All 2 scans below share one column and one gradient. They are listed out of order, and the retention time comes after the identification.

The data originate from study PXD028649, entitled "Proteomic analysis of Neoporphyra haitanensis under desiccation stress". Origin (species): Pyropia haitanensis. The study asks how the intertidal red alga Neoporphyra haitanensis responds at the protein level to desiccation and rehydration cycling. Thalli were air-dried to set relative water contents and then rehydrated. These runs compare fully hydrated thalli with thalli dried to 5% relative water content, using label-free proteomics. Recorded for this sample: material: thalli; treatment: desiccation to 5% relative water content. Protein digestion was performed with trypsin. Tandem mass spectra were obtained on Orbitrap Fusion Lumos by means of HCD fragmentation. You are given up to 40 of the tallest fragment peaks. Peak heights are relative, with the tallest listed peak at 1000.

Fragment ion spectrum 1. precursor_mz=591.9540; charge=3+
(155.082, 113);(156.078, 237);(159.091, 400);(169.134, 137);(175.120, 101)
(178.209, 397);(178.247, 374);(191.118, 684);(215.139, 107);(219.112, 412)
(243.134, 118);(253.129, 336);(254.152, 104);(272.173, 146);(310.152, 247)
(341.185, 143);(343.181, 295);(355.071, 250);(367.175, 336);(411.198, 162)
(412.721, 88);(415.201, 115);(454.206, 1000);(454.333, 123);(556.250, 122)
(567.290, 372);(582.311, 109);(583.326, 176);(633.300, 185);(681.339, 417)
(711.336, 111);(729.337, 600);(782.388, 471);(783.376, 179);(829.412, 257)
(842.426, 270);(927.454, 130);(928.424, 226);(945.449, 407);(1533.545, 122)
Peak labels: 156.078: y1 +H | 253.129: y2 +P | 310.152: y3 +G | 367.175: y4 +G | 454.206: y5 +S | 567.290: y6 +I | 681.339: y7 +N | 782.388: y8 +T | 945.449: y9 +Y | 219.112: b2 +AF | 829.412: b8 | 928.424: y9-NH3 | 191.118: a2 | 155.082: int. GP | 215.139: int. LE-CO | 243.134: int. LE | 254.152: int. GPV
Possible sequences: {"AFLEDGPVYTNISGGPH": "99%"}
Eluted at 42.2 min

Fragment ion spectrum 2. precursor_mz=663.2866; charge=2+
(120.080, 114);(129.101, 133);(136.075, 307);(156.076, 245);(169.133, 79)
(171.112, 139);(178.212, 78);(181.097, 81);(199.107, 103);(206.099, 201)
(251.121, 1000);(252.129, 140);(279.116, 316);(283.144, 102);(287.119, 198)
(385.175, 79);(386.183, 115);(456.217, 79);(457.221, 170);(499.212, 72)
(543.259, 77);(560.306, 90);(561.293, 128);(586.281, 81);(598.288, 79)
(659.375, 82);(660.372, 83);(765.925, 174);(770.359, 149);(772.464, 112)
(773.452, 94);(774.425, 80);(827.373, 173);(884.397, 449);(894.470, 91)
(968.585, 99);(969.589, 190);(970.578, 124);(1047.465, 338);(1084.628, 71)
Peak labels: 156.076: y1 +H | 287.119: y2 +M | 386.183: y3 +V | 457.221: y4 +A | 770.359: y7 +PSE | 827.373: y8 +G | 884.397: y9 +G | 1047.465: y10 +Y | 279.116: b2 +MF | 251.121: a2 | 171.112: int. AV | 385.175: int. PSEA | 120.080: F immonium | 136.075: Y immonium
Possible sequences: {"MFYGGPSEAVMH": "99%"}
Eluted at 33.2 min